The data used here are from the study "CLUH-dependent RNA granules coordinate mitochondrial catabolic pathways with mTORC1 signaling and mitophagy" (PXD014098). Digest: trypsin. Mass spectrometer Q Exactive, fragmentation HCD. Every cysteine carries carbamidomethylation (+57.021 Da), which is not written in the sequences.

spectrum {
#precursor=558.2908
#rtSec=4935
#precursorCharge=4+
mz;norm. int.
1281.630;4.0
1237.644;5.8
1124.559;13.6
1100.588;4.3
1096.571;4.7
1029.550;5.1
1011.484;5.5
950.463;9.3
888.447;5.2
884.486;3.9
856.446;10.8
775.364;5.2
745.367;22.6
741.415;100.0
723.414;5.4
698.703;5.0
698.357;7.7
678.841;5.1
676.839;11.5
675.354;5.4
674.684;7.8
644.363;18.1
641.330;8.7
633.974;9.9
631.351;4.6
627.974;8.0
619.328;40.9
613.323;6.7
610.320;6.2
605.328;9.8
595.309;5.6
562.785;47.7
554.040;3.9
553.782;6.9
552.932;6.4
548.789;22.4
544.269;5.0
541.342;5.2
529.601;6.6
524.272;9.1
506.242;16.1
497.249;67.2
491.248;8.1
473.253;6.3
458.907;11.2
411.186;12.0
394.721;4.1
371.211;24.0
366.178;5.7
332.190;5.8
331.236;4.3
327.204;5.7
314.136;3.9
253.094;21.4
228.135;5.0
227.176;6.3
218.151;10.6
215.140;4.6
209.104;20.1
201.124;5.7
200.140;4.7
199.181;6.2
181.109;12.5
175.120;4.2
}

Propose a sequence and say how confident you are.
* HATWRGTSGGLLHDPPSEIAK: 99%

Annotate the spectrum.
741.415: y7, 497.249: y9 2+, 562.785: b11 2+, 619.328: b12 2+, 371.211: y7 2+, 745.367: b14 2+, 253.094: internal HD, 209.104: b2, 644.363: y6, 506.242: b10 2+, 1124.559: b11, 181.109: a2, 411.186: internal PPSE, 458.907: b13 3+, 856.446: y8, 218.151: y2, 633.974: b18 3+, 950.463: b18 2+, 524.272: internal PPSEI, 674.684: y19 3+, 698.357: y20 3+, 553.782: precursor-H2O 4+, 529.601: b15 3+, 227.176: internal LL, 610.320: b12-H2O 2+, 199.181: internal LL-CO, 1237.644: b12, 201.124: y2-NH3, 366.178: internal LHD, 595.309: internal PPSEIA, 1011.484: b10, 723.414: y7-H2O, 678.841: b13-H2O 2+, 228.135: internal GGL, 200.140: y2-H2O, 1096.571: a11, 331.236: y3, 314.136: internal PSE, 554.040: precursor-NH3 4+

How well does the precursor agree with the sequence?
theoretical_mz=558.2895; error=+2.3 ppm.

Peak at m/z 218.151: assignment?
The peak at m/z 218.151 is the ion y2, which here means the last 2 residues (AK), charge 1+.

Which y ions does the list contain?
y2, y3, y6, y7, y8, y9, y19 and y20.